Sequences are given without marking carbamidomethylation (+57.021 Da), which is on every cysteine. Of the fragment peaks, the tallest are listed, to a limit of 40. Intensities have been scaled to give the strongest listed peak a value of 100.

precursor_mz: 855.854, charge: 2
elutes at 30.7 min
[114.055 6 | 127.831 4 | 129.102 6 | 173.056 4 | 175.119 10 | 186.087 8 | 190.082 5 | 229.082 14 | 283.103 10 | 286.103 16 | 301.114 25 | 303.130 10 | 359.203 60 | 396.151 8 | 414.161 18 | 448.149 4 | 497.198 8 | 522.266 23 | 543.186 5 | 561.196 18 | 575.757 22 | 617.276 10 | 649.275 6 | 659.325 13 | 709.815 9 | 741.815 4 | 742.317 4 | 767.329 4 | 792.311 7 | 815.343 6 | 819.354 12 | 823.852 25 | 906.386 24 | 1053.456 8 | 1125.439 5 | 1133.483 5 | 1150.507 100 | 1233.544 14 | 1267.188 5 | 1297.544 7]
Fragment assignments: {"y9": 1150.507, "y3": 359.203, "internal-DGQ": 301.114, "precursor-CH4SO 2+": 823.852, "y7": 906.386, "y4": 522.266, "y9 2+": 575.757, "b5": 561.196, "b4": 414.161, "b3": 286.103, "y10-CH4SO": 1233.544, "b2": 229.082, "y5": 659.325, "y6": 819.354, "y10-CH4SO 2+": 617.276, "y1": 175.119, "y12-CH4SO 2+": 709.815, "b4-H2O": 396.151, "y8": 1053.456, "internal-GQ": 186.087, "b5-CH4SO": 497.198, "internal-PFSCHY": 792.311, "y10": 1297.544, "b1": 114.055, "y10 2+": 649.275, "b10-CH4SO": 1125.439, "y9-NH3": 1133.483, "b5-H2O": 543.186, "internal-DGQM(ox)": 448.149, "internal-DG": 173.056, "y12 2+ isotope": 742.317, "y12 2+": 741.815}
Best hit: (ac)-ADGQM(ox)PFSCHYPSR
Assignment confidence: secure
Close rivals: none close
Formula: C72H103N21O24S2
Explained intensity: 91%
Species: Homo sapiens
Measured neutral mass: 1709.693 Da
Order taken from the database: P12-S13

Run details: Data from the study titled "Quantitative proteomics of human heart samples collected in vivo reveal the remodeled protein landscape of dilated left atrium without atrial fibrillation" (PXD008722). Origin (species): Homo sapiens. Conditions of this sample: material: right atrium biopsy; clinical group: mitral valve regurgitation; fraction: 2. Protease for the digest: trypsin. Acquisition: HCD on Q Exactive.